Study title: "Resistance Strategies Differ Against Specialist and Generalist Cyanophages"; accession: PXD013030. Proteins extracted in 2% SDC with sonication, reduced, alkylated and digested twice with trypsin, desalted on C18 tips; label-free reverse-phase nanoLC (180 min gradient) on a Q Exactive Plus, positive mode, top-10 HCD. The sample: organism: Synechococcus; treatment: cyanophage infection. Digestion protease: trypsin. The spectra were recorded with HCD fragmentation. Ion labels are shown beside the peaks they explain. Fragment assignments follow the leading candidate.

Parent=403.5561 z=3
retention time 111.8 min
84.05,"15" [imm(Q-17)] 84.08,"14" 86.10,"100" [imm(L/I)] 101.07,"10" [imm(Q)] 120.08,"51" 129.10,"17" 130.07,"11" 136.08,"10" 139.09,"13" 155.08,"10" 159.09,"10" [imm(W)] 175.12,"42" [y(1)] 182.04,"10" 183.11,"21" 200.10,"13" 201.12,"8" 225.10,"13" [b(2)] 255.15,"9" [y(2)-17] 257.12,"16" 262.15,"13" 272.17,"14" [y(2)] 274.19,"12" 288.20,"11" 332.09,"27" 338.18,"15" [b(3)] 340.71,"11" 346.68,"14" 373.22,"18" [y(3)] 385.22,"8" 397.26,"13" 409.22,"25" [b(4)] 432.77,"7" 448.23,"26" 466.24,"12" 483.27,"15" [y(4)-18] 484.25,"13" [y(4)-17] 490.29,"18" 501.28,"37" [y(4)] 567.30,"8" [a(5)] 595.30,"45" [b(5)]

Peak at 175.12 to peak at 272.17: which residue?
Between the peaks lies a gap of 97.05, matching proline (P), for which the residue mass is 97.05.

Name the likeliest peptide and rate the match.
#1 SHLAWIQTPR (99%)

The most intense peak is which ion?
The ion imm(L/I) gives the peak at m/z 86.10; it corresponds to the immonium ion of leucine or isoleucine.

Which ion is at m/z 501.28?
For m/z 501.28, the assignment is y(4): the last 4 residues (QTPR), charge 1+.

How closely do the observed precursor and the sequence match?
A theoretical m/z of 403.5560 puts the error at +0.2 ppm.